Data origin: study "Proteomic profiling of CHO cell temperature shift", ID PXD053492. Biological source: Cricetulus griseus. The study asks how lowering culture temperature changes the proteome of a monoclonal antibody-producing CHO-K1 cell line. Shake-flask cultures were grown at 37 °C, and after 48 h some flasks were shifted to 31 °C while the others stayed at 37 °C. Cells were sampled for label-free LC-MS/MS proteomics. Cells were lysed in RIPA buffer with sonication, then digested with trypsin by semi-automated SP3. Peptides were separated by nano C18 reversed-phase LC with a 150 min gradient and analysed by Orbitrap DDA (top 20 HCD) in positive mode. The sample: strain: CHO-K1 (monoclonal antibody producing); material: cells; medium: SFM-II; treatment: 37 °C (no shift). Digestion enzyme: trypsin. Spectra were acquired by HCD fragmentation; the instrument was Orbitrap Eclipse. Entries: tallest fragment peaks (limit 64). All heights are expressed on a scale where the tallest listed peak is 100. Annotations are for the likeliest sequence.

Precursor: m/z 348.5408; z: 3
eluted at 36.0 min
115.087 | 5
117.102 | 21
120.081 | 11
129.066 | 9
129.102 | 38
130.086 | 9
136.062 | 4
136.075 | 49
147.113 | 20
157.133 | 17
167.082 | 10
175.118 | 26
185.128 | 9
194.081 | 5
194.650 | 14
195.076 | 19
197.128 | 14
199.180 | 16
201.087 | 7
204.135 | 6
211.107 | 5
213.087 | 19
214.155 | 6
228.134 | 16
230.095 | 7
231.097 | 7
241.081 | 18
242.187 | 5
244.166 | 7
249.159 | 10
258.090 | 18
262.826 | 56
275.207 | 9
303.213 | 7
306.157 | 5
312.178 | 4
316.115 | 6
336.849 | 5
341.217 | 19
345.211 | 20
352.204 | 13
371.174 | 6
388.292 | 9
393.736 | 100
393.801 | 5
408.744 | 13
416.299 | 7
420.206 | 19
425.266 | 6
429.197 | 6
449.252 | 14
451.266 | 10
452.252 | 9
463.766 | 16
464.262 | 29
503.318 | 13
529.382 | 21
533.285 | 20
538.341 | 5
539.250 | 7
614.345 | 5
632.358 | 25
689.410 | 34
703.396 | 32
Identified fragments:
- 147.11: y1 +K
- 275.21: y2 +K
- 388.29: y3 +L
- 194.65: y3++
- 503.32: y4 +D
- 632.36: y5 +E
- 703.40: y6 +A
- 352.20: y6++
- 408.74: y7++ +L
- 228.13: b2 +VQ
- 341.22: b3 +L
- 449.25: b8++
- 129.10: y1-H2O
- 130.09: y1-NH3
- 614.35: y5-H2O
- 463.77: y8-H2O++
- 464.26: y8-NH3++
- 211.11: b2-NH3
- 316.12: internal AED
- 429.20: internal LAED
Ranked matches:
#1 VQLAEDLKK, probability 99%
Modified residues: none
Elemental formula: C46H82N12O15
Precursor error: -1.6 ppm
Intensity explained: 32%
Backbone bonds with an ion: 7 of 8
Protein's organism: Cricetulus griseus